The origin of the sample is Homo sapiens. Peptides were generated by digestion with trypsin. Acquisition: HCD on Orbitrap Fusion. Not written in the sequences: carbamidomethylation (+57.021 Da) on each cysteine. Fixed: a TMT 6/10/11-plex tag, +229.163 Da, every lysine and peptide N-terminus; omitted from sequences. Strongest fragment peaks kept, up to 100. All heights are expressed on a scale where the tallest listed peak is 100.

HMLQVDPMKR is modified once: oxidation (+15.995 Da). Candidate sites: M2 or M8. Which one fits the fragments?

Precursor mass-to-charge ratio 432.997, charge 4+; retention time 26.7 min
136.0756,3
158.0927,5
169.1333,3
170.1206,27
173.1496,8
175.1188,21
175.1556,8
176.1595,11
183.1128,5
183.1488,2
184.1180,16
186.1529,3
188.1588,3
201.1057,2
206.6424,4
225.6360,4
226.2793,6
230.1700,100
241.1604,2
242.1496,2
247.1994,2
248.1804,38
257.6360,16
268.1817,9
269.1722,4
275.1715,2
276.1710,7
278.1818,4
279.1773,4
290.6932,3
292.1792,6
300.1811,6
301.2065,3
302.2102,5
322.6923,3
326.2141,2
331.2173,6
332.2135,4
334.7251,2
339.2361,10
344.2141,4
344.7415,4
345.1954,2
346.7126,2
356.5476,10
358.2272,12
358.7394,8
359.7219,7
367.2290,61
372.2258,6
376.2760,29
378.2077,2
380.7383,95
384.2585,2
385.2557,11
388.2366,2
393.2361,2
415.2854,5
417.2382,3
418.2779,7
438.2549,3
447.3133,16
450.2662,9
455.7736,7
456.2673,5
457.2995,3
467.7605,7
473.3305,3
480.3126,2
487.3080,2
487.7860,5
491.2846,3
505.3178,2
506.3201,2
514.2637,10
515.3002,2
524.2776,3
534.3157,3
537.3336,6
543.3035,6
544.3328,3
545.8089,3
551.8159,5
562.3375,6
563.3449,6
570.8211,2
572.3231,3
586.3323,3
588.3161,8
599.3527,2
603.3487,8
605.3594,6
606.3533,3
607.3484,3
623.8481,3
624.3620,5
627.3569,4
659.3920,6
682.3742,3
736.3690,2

ion(s): b2++ at 257.6360, y4++ at 380.7383 and b2 at 514.2637 | fits: M2 | does not fit: M8. The modification is on M2: HM[Oxidation]LQVDPMKR.

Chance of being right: 99%
Identified fragments:
m/z 158.0927: y1-NH3
m/z 175.1188: y1
m/z 184.1180: b1++
m/z 230.1700: tag ion
m/z 257.6360: b2++
m/z 332.2135: y3++
m/z 339.2361: a1
m/z 367.2290: b1
m/z 372.2258: y4-NH3++
m/z 378.2077: b4++
m/z 380.7383: y4++
m/z 438.2549: y5++
m/z 450.2662: b2-CH4SO
m/z 487.7860: y6++
m/z 514.2637: b2
m/z 543.3035: y7-NH3++
m/z 551.8159: y7++
m/z 599.3527: a3